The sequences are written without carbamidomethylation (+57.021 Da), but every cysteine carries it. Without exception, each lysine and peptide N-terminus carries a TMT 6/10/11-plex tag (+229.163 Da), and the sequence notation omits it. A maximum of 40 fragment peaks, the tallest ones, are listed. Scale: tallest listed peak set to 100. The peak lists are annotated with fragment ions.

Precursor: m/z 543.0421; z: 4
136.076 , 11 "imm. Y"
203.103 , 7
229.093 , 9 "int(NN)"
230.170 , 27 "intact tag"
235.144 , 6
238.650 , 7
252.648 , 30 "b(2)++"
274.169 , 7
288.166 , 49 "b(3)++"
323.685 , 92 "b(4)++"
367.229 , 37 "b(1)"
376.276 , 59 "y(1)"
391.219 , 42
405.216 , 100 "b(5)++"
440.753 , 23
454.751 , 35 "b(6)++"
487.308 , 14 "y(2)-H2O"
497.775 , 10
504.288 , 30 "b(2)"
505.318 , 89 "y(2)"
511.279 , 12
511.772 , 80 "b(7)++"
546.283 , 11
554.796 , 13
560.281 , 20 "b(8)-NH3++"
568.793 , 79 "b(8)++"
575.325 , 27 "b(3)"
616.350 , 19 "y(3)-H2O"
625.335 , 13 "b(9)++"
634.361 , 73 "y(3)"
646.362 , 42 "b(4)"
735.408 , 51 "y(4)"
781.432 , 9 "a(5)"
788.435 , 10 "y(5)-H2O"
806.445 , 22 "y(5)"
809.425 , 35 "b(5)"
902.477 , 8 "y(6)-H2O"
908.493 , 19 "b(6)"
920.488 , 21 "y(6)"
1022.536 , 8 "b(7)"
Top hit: HHAAYVNNLNATEEK
Match confidence: confident, 99%
Modifications: only the fixed ones | Molecular formula: C89[13C]8H151N25[15N]2O29 | Calculated mass: 2168.1380 Da | Intensity explained: 89% | From protein: Superoxide dismutase [Mn], mitochondrial (Sod2, P09671) | Position in protein: 54-68 | Neutral mass: 2168.139 Da

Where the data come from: The sample derives from Mus musculus. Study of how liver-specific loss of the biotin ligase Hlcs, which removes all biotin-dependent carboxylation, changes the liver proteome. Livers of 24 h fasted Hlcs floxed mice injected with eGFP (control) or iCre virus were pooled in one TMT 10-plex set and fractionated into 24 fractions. Experimental condition: run type: fraction series; material: liver; genotype: Hlcs floxed; time: 24 h fasted; tmt mix: eGFP-injected control and iCre-injected Hlcs liver knockout; fraction: 15. For digestion, trypsin was used. Setup: Orbitrap Fusion Lumos, HCD.